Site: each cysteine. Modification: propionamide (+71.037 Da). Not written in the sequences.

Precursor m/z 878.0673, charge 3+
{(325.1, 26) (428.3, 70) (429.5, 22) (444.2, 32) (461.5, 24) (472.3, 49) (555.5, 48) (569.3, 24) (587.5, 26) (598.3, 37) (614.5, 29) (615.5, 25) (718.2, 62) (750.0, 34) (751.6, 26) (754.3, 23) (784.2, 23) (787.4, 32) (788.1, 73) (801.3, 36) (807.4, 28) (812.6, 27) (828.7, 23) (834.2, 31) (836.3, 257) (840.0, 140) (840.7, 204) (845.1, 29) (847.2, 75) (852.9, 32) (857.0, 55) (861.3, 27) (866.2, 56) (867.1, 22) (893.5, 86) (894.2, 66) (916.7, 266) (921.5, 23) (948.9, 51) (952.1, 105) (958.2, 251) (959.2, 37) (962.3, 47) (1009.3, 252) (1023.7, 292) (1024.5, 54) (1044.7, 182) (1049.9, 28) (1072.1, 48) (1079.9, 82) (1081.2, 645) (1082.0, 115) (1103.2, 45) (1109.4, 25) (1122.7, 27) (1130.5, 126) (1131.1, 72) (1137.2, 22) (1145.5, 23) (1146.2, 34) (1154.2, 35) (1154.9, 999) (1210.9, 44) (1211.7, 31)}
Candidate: GGPIFDMEDGDM(ox)EIGMGIHGEPGVR (confidence 75%); or GGPIFDMEDGDMEIGM(ox)GIHGEPGVR (confidence 15%)
Positional isomers that this scan does not fully resolve.
Species: Eubacterium maltosivorans
Assigned peaks (best match):
428.3 → y4
921.5 → y9
1109.4 → y11 +GM
750.0 → y14^2 +M(ox)EI
807.4 → y15^2 +D
836.3 → y16^2 +G
893.5 → y17^2 +D
958.2 → y18^2 +E
1023.7 → y19^2 +M
1081.2 → y20^2 +D
1154.9 → y21^2 +F
1210.9 → y22^2 +I
840.0 → y23^3 +P
325.1 → b4
472.3 → b5 +F
718.2 → b7 +DM
962.3 → b9 +ED
569.3 → b6-H2O

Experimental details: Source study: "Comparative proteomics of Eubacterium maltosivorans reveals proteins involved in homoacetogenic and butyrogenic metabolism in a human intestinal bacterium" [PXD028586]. The sample analysed here came from Eubacterium maltosivorans. Sample conditions: material: cells; time: late exponential phase. The digesting enzyme was trypsin. The measurements used LTQ Orbitrap as the mass spectrometer and CID for fragmentation. Fragment m/z values are accurate only to about 0.5.